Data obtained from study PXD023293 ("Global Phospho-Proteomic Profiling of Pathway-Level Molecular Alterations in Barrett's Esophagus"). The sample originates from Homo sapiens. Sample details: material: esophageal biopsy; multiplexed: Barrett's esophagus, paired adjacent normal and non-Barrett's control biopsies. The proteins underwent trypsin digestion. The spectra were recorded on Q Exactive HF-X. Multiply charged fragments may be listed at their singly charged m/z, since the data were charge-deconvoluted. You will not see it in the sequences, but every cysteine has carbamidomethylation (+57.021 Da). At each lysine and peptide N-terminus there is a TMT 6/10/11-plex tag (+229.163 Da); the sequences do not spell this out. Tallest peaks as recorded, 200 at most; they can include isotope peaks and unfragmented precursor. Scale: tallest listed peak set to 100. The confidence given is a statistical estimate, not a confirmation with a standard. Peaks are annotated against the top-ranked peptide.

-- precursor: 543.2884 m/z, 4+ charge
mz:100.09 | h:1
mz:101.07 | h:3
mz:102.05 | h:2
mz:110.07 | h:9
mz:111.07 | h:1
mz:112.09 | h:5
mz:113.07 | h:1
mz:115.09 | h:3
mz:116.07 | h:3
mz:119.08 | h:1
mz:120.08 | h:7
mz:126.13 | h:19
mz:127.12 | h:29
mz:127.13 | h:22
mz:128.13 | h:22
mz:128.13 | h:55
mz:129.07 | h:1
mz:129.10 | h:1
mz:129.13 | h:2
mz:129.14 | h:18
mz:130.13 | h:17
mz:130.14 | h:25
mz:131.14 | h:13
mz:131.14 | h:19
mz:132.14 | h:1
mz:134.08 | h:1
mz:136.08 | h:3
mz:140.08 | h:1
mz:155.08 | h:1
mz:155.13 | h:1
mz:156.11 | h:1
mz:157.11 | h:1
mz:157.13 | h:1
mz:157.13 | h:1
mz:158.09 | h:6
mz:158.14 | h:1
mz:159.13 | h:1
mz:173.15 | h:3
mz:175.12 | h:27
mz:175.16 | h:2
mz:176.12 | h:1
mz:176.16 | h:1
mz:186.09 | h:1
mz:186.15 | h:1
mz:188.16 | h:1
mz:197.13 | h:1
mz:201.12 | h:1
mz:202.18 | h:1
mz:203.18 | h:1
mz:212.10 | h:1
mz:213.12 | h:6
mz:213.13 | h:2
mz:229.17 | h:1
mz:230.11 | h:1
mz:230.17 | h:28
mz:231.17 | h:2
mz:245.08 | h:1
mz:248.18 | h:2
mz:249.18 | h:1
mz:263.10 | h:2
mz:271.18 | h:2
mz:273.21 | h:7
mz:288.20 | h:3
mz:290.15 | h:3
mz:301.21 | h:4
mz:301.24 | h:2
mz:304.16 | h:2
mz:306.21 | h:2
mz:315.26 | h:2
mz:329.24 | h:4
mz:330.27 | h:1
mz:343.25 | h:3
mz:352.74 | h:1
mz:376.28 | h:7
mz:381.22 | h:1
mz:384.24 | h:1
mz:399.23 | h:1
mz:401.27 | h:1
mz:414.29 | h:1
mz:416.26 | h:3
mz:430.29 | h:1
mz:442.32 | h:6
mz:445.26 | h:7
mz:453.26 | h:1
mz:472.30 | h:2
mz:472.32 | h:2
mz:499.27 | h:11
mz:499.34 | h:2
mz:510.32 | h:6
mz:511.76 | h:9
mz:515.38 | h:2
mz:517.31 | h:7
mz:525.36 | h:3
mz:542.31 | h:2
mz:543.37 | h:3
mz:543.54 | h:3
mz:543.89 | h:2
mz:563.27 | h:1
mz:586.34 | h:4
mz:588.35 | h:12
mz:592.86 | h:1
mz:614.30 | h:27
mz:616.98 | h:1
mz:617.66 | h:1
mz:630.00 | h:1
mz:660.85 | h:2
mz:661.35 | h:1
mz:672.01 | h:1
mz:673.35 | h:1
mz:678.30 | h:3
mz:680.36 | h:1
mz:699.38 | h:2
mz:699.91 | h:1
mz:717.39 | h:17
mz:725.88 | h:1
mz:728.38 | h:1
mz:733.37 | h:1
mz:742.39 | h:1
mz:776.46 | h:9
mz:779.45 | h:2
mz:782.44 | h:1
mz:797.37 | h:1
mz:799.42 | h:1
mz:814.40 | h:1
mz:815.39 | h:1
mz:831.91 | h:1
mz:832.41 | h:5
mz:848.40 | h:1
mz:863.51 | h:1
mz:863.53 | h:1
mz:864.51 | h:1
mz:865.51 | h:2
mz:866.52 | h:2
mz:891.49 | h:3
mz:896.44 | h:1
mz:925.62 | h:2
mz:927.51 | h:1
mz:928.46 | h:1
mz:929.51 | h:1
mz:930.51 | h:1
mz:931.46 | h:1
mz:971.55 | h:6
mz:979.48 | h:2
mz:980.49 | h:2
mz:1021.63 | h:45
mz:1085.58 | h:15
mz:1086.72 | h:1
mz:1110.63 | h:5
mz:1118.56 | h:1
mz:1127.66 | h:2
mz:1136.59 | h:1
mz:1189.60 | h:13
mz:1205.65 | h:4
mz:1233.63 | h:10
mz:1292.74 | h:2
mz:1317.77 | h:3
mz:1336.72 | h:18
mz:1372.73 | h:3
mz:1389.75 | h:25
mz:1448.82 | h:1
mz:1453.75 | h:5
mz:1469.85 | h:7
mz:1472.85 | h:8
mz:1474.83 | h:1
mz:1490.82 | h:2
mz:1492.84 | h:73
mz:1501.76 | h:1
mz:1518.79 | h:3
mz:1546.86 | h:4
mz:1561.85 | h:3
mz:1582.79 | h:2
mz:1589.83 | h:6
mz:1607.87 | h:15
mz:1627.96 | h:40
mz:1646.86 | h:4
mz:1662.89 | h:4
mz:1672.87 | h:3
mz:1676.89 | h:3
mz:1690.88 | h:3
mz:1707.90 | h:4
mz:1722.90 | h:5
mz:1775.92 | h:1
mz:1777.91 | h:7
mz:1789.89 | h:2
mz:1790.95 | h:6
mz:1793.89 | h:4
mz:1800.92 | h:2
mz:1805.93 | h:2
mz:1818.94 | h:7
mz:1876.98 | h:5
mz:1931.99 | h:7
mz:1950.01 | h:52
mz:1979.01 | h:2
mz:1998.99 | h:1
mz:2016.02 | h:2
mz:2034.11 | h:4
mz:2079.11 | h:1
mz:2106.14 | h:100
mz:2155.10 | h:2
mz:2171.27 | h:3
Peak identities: 101.07 imm. Q | 102.05 imm. E | 112.09 imm. R-NH3 | 120.08 imm. F | 126.13 tag reporter | 127.12 tag reporter | 127.13 tag reporter | 128.13 tag reporter | 128.13 tag reporter | 129.13 tag reporter | 129.14 tag reporter | 130.13 tag reporter | 130.14 tag reporter | 131.14 tag reporter | 131.14 tag reporter | 132.14 tag reporter isotope | 157.11 y(1)-H2O | 158.09 y(1)-NH3 | 175.12 y(1) | 176.12 y(1) isotope | 230.17 tag ion | 231.17 tag ion isotope | 271.18 y(2)-NH3 | 273.21 a(1) | 288.20 y(2) | 301.21 b(1) | 384.24 b(2)-CH4SO | 399.23 y(3)-NH3 | 416.26 y(3) | 499.27 b(3)-CH4SO | 517.31 y(4) | 563.27 b(3) | 588.35 y(5) | 614.30 b(4)-CH4SO | 678.30 b(4) | 699.38 y(6)-H2O | 717.39 y(6) | 776.46 int(DKRF) | 814.40 y(7)-H2O | 815.39 y(7)-NH3 | 832.41 y(7) | 971.55 b(5)-CH4SO | 979.48 y(8) | 980.49 y(8) isotope | 1118.56 y(9)-NH3 | 1127.66 b(6)-CH4SO | 1389.75 b(8)-CH4SO | 1453.75 b(8) | 1474.83 y(10)-H2O | 1492.84 y(10) | 1518.79 b(9)-CH4SO | 1582.79 b(9) | 1589.83 b(10)-CH4SO | 1607.87 y(11) | 1690.88 b(11)-CH4SO | 1722.90 y(12) | 1805.93 y(13)-CH4SO | 1818.94 b(12)-CH4SO
ID: AM(ox)DDKRFDEATQLR
Conf.: 99%
Competing matches: none in contention
Formula: C86[13C]8H154N24[15N]2O30S; Calculated mass: 2169.1254 Da; Share of listed intensity explained: 51%; Bonds covered: 12 of 13; Source protein: ATP-dependent 6-phosphofructokinase, liver type (PFKL, P17858); Residues: 361-374